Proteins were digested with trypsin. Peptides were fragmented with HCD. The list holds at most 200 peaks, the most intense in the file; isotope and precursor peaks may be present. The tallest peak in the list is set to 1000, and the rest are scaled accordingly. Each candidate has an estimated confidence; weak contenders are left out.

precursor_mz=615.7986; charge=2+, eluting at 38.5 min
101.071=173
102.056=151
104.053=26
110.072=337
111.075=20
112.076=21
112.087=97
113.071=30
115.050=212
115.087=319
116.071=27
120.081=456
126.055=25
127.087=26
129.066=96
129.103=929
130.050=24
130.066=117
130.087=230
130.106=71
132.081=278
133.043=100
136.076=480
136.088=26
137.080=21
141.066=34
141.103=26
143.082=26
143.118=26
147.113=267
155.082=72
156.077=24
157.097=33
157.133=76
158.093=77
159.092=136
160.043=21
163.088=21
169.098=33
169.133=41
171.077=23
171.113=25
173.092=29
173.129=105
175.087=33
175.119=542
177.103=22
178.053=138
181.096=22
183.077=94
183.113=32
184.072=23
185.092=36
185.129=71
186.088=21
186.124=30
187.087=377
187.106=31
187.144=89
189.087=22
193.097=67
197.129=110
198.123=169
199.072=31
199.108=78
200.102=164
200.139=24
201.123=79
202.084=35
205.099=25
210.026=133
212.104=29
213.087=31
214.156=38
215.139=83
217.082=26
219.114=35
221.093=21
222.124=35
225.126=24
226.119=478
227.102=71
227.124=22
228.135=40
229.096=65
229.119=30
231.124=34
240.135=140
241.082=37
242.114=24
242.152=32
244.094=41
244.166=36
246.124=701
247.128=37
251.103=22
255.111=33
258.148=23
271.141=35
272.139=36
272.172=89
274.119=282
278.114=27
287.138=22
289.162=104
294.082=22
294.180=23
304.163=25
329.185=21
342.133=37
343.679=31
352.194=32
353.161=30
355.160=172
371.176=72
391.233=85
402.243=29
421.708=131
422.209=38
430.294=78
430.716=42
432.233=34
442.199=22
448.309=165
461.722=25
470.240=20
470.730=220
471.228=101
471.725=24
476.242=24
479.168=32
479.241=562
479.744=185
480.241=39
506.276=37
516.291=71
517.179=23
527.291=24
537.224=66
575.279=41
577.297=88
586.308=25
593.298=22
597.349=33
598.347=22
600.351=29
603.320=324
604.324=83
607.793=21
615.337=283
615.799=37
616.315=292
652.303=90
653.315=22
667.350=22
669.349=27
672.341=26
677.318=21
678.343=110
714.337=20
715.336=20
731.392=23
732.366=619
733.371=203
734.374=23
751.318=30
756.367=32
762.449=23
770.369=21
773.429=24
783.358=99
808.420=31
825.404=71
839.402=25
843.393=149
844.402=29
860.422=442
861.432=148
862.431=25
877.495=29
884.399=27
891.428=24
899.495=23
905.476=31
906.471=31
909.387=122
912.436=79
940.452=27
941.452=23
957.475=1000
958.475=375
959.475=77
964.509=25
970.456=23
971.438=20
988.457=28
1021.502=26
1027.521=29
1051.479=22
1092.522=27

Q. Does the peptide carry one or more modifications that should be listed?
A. No modification to report.

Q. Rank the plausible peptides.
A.
#1 SWPQESNLNR (high)

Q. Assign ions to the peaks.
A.
101.07,imm Q
102.06,imm E
112.09,imm R-NH3
158.09,y1-NH3
159.09,imm W
175.12,y1
246.12,a2
247.13,a2 13C
272.14,y2-NH3
274.12,b2
289.16,y2
353.16,b3-H2O
355.16,internal PQE
371.18,b3
402.24,y3
421.71,y7-H2O²⁺
422.21,y7-H2O²⁺ 13C
430.72,y7²⁺
470.24,y8-H2O²⁺
470.73,y8-NH3²⁺
471.23,y8-NH3²⁺ 13C
471.73,y8-NH3²⁺ 13C2
479.24,y8²⁺
479.74,y8²⁺ 13C
480.24,y8²⁺ 13C2
516.29,y4
603.32,y5
604.32,y5 13C
615.80,p²⁺
715.34,y6-NH3
732.37,y6
733.37,y6 13C
734.37,y6 13C2
843.39,y7-NH3
844.40,y7-NH3 13C
860.42,y7
861.43,y7 13C
862.43,y7 13C2
940.45,y8-NH3
941.45,y8-NH3 13C
957.48,y8
958.48,y8 13C
959.48,y8 13C2

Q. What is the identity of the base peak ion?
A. Identity of m/z 957.475: y8 - the last 8 residues (PQESNLNR), charge 1+.

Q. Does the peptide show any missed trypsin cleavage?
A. Zero.

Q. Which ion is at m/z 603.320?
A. m/z 603.320: y5, the last 5 residues (SNLNR), charge 1+.